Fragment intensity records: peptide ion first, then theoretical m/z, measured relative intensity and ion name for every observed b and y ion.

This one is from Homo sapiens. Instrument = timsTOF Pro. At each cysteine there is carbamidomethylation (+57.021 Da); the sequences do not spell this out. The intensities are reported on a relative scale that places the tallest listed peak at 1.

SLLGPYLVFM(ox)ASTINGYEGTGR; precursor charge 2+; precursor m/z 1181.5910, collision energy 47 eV
371.229 (0.10) b_4; 390.210 (0.72) y_4
519.252 (0.50) y_5; 631.345 (0.10) b_6
682.315 (0.99) y_6; 739.337 (0.68) y_7
744.429 (0.99) b_7; 843.497 (0.52) b_8
853.380 (1.00) y_8; 966.464 (0.45) y_9
1067.512 (0.37) y_10; 1137.601 (0.50) b_10
1154.544 (0.54) y_11; 1225.581 (0.41) y_12
1372.616 (0.30) y_13; 1509.802 (0.51) b_14
1519.685 (0.39) y_14; 1618.753 (0.39) y_15
1623.845 (0.23) b_15

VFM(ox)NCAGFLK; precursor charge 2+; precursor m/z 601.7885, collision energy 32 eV
247.144 (0.46) b_2; 394.180 (0.33) b_3
407.265 (0.19) y_3; 464.287 (0.35) y_4
508.222 (0.25) b_4; 535.324 (0.36) y_5
668.253 (0.18) b_5; 695.354 (0.48) y_6
809.397 (1.00) y_7; 943.380 (0.12) b_8
956.433 (0.59) y_8; 1103.501 (0.22) y_9

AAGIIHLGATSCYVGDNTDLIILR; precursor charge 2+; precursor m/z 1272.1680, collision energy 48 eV
401.287 (0.16) y_3; 426.271 (0.46) b_5
563.330 (0.57) b_6; 627.455 (0.89) y_5
676.414 (0.69) b_7; 733.436 (1.00) b_8
804.473 (0.16) b_9; 1129.621 (0.38) y_10

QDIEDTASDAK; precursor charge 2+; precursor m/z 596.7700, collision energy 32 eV
218.150 (0.72) y_2; 244.093 (0.16) b_2
333.177 (0.44) y_3; 357.177 (0.16) b_3
420.209 (1.00) y_4; 486.219 (0.53) b_4
491.246 (0.89) y_5; 592.294 (0.39) y_6
707.321 (0.41) y_7; 773.331 (0.20) b_7
836.363 (0.53) y_8; 949.447 (0.44) y_9
1064.474 (0.18) y_10

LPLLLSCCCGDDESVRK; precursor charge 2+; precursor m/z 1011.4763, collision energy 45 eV
324.228 (1.00) b_3; 437.312 (0.52) b_4
489.314 (0.56) y_4; 550.396 (0.96) b_5
618.357 (0.46) y_5; 733.384 (0.26) y_6
797.459 (0.28) b_7; 905.432 (0.24) y_8
957.490 (0.80) b_8; 1065.463 (0.51) y_9
1174.542 (0.28) b_10; 1225.494 (0.61) y_10
1385.524 (0.54) y_11; 1472.556 (0.25) y_12
1585.640 (0.13) y_13

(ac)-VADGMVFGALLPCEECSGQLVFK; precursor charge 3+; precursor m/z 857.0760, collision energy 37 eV
294.181 (0.83) y_2; 393.250 (0.44) y_3
506.334 (0.26) y_4; 516.212 (0.59) b_5
534.263 (0.06) y_9²⁺; 615.281 (0.78) b_6
678.800 (0.47) y_11²⁺; 691.414 (0.31) y_6
727.326 (0.48) y_12²⁺; 762.349 (0.79) b_7
778.446 (0.31) y_7; 783.868 (0.22) y_13²⁺
819.371 (0.86) b_8; 890.408 (1.00) b_9
938.476 (0.26) y_8; 1003.492 (0.13) b_10
1067.519 (0.20) y_9; 1116.576 (0.27) b_11
1196.562 (0.13) y_10; 1356.592 (0.30) y_11
1453.645 (0.32) y_12

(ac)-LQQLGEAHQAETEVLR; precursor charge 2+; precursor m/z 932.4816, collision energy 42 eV
284.160 (0.77) b_2; 288.203 (0.22) y_2
387.271 (0.64) y_3; 412.219 (1.00) b_3
516.314 (0.34) y_4; 525.303 (0.50) b_4
582.325 (0.09) b_5; 617.362 (0.21) y_5
711.367 (0.53) b_6; 782.404 (0.10) b_7
817.441 (0.48) y_7; 919.463 (0.50) b_8
945.500 (0.37) y_8; 1047.522 (0.38) b_9
1082.559 (0.23) y_9; 1118.559 (0.44) b_10
1153.596 (0.19) y_10; 1247.601 (0.09) b_11
1339.660 (0.09) y_12

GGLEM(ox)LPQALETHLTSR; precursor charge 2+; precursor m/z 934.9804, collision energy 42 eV
262.151 (1.00) y_2; 476.283 (0.89) y_4
504.212 (0.72) b_5; 613.342 (0.74) y_5
617.296 (0.88) b_6; 714.389 (0.34) y_6
842.408 (0.68) b_8; 843.432 (0.34) y_7
913.445 (0.16) b_9; 1026.529 (0.70) b_10
1027.553 (0.84) y_9; 1155.571 (0.50) b_11
1155.612 (0.30) y_10; 1252.664 (0.64) y_11
1365.749 (0.41) y_12

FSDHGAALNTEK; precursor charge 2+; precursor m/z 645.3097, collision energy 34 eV
276.155 (1.00) y_2; 350.135 (0.10) b_3
377.203 (0.40) y_3; 487.194 (0.26) b_4
491.246 (0.36) y_4; 544.215 (0.28) b_5
604.330 (0.20) y_5; 615.252 (0.44) b_6
675.367 (0.44) y_6; 686.289 (0.19) b_7
746.404 (0.30) y_7; 799.373 (0.26) b_8
803.426 (0.61) y_8; 913.416 (0.29) b_9
940.485 (0.26) y_9; 1014.464 (0.05) b_10
1055.512 (0.11) y_10; 1143.506 (0.10) b_11

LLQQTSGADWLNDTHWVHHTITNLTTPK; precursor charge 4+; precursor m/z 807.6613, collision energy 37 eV
345.213 (0.63) y_3; 355.234 (0.82) b_3
483.293 (0.12) b_4; 559.345 (0.38) y_5
563.317 (0.69) y_10²⁺; 631.846 (0.58) y_11²⁺
671.372 (0.89) b_6; 673.388 (0.62) y_6
774.420 (1.00) y_13²⁺; 774.436 (0.75) y_7
799.431 (0.43) b_8; 842.950 (0.62) y_14²⁺
887.520 (0.62) y_8; 914.458 (0.69) b_9
950.987 (0.52) y_16²⁺; 988.567 (0.61) y_9
1008.008 (0.48) y_17²⁺; 1052.006 (0.52) b_18²⁺
1064.550 (0.29) y_18²⁺; 1100.537 (0.24) b_10
1157.590 (0.31) y_19²⁺; 1215.104 (0.45) y_20²⁺
1227.601 (0.29) b_21²⁺; 1279.133 (0.73) y_22²⁺
1322.649 (0.55) y_23²⁺; 1442.691 (0.54) b_13

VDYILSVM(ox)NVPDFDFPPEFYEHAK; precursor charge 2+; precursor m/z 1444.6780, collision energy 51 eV
484.251 (0.84) y_4; 491.250 (0.50) b_4
604.334 (0.90) b_5; 790.435 (1.00) b_7
794.383 (0.55) y_6; 1150.581 (0.45) b_10
1264.600 (0.15) y_10

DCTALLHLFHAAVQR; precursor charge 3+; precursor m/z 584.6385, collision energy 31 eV
276.065 (0.78) b_2; 303.178 (0.12) y_2
341.193 (0.17) y_6²⁺; 377.113 (0.07) b_3
402.246 (0.09) y_3; 406.192 (0.24) b_7²⁺
414.727 (0.23) y_7²⁺; 448.150 (0.29) b_4
471.269 (0.34) y_8²⁺; 473.283 (0.83) y_4
539.799 (1.00) y_9²⁺; 544.320 (0.90) y_5
561.234 (0.10) b_5; 596.341 (0.27) y_10²⁺
604.798 (0.20) b_10²⁺; 652.883 (0.99) y_11²⁺
674.318 (0.13) b_6; 681.379 (0.50) y_6
688.401 (0.73) y_12²⁺; 725.369 (0.15) b_13²⁺
738.925 (0.84) y_13²⁺; 811.377 (0.12) b_7
818.941 (0.12) y_14²⁺; 828.448 (0.48) y_7
924.461 (0.06) b_8; 941.532 (0.40) y_8
1078.590 (0.13) y_9; 1191.675 (0.06) y_10